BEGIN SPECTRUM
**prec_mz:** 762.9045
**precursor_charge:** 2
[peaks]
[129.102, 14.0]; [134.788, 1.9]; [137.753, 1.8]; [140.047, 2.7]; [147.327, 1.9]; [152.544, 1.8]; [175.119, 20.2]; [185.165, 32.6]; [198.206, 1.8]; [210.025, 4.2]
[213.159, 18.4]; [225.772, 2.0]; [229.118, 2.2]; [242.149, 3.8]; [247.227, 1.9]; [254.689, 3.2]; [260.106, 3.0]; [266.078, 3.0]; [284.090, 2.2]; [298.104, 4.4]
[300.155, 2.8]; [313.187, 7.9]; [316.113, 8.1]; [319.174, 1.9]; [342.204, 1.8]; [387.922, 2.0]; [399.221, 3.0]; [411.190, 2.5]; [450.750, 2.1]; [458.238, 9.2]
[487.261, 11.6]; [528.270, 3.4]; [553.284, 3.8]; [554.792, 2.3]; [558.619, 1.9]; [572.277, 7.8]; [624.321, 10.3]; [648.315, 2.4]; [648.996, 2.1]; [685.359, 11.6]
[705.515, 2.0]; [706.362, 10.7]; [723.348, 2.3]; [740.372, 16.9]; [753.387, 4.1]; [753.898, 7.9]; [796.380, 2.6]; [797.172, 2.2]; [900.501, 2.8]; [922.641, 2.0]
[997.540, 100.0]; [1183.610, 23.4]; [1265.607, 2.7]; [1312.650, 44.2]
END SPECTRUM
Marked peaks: {"175.119": "y1 +R", "458.238": "y4 +PAD", "572.277": "y5 +N", "685.359": "y6 +I", "900.501": "y8 +SK", "450.750": "y8^2+", "997.540": "y9 +P", "1183.610": "y11 +GE", "1312.650": "y12 +E", "706.362": "y13^2+ +V", "213.159": "b2 +IV", "342.204": "b3 +E", "399.221": "b4 +G", "528.270": "b5 +E", "554.792": "y10-H2O^2+", "648.315": "y12-NH3^2+", "185.165": "a2", "753.898": "precursor-H2O^2+", "229.118": "VE internal", "298.104": "EGE-H2O internal", "313.187": "PSK internal", "316.113": "EGE internal"}
Proposed sequence: IVEGEPSKINPADR
Assignment confidence: high
Chemical formula: C65H109N19O23; Intensity explained: 73%; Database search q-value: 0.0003; Source protein: Exportin-2 (NEMVEDRAFT_v1g185581, A7S4K7); Neutral mass: 1523.794 Da; Order taken from the database: S7-K8, P11-D13

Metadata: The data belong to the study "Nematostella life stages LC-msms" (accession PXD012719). The sample was sourced from Nematostella vectensis. Protein digestion was performed with trypsin. Data were collected on Q Exactive. Note that fragments of known charge are reported as if singly charged.